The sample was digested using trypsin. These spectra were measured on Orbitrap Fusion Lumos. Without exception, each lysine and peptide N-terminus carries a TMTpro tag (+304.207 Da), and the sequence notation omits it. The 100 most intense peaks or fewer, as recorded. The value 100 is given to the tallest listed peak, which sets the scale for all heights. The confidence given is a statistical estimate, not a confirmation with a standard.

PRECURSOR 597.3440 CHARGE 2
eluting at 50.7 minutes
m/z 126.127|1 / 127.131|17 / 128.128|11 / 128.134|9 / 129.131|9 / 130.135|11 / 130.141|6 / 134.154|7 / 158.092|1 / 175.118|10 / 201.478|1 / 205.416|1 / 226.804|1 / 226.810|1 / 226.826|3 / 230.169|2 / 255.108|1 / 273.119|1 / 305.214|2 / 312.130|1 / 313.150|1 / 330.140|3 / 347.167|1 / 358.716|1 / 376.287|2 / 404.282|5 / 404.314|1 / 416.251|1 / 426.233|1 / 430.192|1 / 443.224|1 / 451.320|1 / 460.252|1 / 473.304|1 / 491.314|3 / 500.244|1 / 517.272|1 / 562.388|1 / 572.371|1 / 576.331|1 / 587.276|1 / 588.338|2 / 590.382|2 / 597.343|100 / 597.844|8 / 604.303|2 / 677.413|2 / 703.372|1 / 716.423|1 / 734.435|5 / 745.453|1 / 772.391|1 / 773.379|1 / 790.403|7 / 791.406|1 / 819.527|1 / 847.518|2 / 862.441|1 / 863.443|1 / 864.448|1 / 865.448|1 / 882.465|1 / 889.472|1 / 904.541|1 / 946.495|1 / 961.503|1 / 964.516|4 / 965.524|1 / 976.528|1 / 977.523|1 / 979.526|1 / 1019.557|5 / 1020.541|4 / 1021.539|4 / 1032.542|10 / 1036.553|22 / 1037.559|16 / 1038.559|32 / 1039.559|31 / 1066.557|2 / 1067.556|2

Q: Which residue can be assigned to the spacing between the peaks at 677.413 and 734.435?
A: Observed 57.022, residue mass 57.021, matched to glycine (G).

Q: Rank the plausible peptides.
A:
1) VSVSGLGDR (0.99)

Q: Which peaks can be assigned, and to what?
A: 175.118 (y1), 347.167 (y3), 460.252 (y4), 517.272 (y5), 604.303 (y6), 703.372 (y7), 790.403 (y8), 404.282 (b1), 491.314 (b2), 590.382 (b3), 677.413 (b4), 734.435 (b5), 847.518 (b6), 904.541 (b7), 158.092 (y1-NH3), 273.119 (y2-NH3), 330.140 (y3-NH3), 443.224 (y4-NH3), 500.244 (y5-NH3), 587.276 (y6-NH3), 772.391 (y8-H2O), 773.379 (y8-NH3), 473.304 (b2-H2O), 572.371 (b3-H2O), 716.423 (b5-H2O), 376.287 (a1), 562.388 (a3), 819.527 (a6), 588.338 (precursor-H2O++), 597.343 (precursor++), 305.214 (tag ion), 126.127 (reporter), 127.131 (reporter), 128.128 (reporter), 128.134 (reporter), 129.131 (reporter), 130.135 (reporter), 130.141 (reporter), 134.154 (reporter), 597.844 (precursor++ isotope), 791.406 (y8 isotope)

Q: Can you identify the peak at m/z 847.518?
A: m/z 847.518 is identified as b6, representing the first 6 residues (VSVSGL), charge 1+.

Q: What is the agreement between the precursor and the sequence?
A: The deviation from the calculated m/z of 597.3441 is -0.2 ppm.

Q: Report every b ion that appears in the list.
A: b1, b2, b3, b4, b5, b6 and b7.

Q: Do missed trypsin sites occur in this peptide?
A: Missed cleavages: none.